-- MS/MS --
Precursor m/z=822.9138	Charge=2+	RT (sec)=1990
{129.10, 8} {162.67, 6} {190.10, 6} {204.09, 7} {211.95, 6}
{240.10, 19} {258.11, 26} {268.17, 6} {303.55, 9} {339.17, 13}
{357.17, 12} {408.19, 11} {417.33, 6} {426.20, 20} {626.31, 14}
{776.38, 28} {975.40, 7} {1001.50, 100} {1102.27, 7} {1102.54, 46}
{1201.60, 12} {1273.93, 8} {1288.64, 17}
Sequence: EQVSVTPQPGSSSVSR [fairly high, 90%]
Precursor error: +1.0 ppm
Intensity explained: 78%
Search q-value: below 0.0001
Organism: Bos taurus
Neutral mass: 1643.813 Da
Marked peaks: 1001.50 y10; 1102.54 y11; 776.38 y8; 258.11 b2; 426.20 b4-H2O; 240.10 b2-H2O; 1288.64 y13; 626.31 b6-H2O; 339.17 b3-H2O; 357.17 b3; 1201.60 y12

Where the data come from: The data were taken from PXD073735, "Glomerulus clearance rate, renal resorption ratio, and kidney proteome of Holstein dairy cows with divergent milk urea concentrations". The material is from Bos taurus. Experimental condition: strain: German Holstein; material: kidney cortex and medulla; medium: total mixed ration, 15% crude protein. Protease for the digest: trypsin. Note that the instrument was Q Exactive HF.